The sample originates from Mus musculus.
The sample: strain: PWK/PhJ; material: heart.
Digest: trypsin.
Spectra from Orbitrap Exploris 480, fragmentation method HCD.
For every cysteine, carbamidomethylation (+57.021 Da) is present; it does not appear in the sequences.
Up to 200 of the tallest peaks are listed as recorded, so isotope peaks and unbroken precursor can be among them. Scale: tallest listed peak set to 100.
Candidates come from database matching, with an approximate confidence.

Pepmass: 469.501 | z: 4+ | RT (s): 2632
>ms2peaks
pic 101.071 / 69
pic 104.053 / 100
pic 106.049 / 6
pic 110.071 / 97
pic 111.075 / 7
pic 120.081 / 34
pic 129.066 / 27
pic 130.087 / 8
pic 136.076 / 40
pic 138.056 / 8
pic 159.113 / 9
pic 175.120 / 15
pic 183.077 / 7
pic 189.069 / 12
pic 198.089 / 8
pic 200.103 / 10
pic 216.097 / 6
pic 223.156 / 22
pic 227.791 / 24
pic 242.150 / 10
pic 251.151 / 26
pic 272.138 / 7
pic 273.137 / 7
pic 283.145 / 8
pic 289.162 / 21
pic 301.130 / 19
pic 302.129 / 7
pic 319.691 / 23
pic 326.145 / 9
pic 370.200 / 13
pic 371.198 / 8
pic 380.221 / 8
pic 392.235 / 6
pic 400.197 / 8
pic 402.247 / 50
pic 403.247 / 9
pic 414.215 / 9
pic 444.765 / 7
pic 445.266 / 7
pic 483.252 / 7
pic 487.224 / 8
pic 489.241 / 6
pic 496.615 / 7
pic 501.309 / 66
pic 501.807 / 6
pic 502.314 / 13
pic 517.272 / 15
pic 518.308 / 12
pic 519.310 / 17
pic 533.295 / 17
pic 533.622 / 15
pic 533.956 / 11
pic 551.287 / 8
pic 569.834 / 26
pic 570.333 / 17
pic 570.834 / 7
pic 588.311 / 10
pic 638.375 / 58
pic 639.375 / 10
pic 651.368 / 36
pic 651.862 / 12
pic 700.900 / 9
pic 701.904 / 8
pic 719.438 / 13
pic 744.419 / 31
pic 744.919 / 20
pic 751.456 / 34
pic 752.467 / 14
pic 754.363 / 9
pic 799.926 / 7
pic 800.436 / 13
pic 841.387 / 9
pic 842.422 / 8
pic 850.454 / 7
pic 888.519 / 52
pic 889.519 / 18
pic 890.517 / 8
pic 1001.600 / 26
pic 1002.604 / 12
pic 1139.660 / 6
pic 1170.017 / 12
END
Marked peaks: 101.07 immonium Q; 104.05 immonium M; 110.07 immonium H; 111.08 immonium H+i; 129.07 internal-GA; 136.08 immonium Y; 175.12 y1; 189.07 b2; 198.09 internal-QS-H2O; 200.10 internal-AQ; 216.10 internal-QS; 223.16 internal-HL-CO; 251.15 internal-HL; 272.14 y3-NH3; 273.14 internal-YH-CO; 289.16 y3; 301.13 internal-YH; 319.69 y6²⁺; 380.22 y10³⁺; 400.20 internal-VYH; 402.25 y4; 403.25 y4+i; 414.22 internal-YHL; 444.77 y8²⁺; 445.27 y8²⁺+i; 496.62 y13³⁺; 501.31 y5; 502.31 y5+i; 569.83 y10²⁺; 570.33 y10²⁺+i; 570.83 y10²⁺+2i; 638.38 y6; 639.38 y6+i; 651.37 y11²⁺; 700.90 y12²⁺; 744.42 y13²⁺; 744.92 y13²⁺+i; 751.46 y7; 799.93 y14-NH3²⁺; 842.42 b16-NH3²⁺; 888.52 y8; 889.52 y8+i; 890.52 y8+2i; 1001.60 y9; 1002.60 y9+i
Call: MGAQSVYHLHIHVLGGR
Match probability: 99%
Competing matches: none
Elemental formula: C83H131N27O21S
Intensity explained: 73%
Source protein: Adenosine 5'-monophosphoramidase HINT2 (Hint2, Q9D0S9)
Protein positions: 140-156
Order not fixed by the main ion series: M1-G2, A3-Q4